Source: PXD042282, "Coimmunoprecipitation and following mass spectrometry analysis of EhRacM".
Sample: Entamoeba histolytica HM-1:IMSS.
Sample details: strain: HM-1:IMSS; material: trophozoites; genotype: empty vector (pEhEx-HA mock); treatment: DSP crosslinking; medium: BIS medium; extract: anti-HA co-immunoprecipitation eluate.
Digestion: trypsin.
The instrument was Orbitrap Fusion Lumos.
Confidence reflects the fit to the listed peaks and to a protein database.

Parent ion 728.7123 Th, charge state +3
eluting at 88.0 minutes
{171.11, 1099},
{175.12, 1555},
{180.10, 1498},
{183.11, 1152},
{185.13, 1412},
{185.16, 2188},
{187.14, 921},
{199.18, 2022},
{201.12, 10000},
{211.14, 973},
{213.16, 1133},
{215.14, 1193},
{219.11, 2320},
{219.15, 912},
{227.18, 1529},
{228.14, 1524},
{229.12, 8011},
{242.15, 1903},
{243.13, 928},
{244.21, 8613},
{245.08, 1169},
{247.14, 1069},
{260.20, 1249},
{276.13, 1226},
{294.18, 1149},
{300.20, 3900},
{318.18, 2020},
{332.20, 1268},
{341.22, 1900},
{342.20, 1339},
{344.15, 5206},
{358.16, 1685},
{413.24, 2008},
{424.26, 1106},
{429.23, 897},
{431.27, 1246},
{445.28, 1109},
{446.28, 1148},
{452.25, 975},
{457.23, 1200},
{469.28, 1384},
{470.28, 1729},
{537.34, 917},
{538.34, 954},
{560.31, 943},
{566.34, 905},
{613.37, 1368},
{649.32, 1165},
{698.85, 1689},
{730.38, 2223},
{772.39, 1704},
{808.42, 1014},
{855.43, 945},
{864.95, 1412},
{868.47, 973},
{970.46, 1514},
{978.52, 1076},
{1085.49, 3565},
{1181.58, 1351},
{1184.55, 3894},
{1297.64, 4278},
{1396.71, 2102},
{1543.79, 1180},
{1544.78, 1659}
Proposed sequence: VEDLLAFVLVDDKGNDFFK
Match confidence: firm
Lower-ranked matches: none in contention
PTMs: none
Chemical formula: C102H154N22O31
Theoretical neutral mass: 2183.1150 Da
Cleavages seen: 11 of 18
Residues the ladder does not order: V1-E2, L5-A6, K13-F17, F18-K19
Peaks accounted for: {"201.12": "a2", "229.12": "b2", "294.18": "y2", "318.18": "int(AFV)", "332.20": "int(LAF)", "342.20": "int(DLL)", "344.15": "b3", "358.16": "int(EDL)", "413.24": "int(DLLA)", "429.23": "a4", "431.27": "int(LAFV)", "445.28": "int(LLAF)", "457.23": "b4", "649.32": "y11(2+)", "698.85": "y12(2+)", "772.39": "y13(2+)", "855.43": "y7", "970.46": "y8", "978.52": "y17(2+)", "1085.49": "y9", "1184.55": "y10", "1297.64": "y11", "1396.71": "y12", "1543.79": "y13", "1544.78": "y13+i"}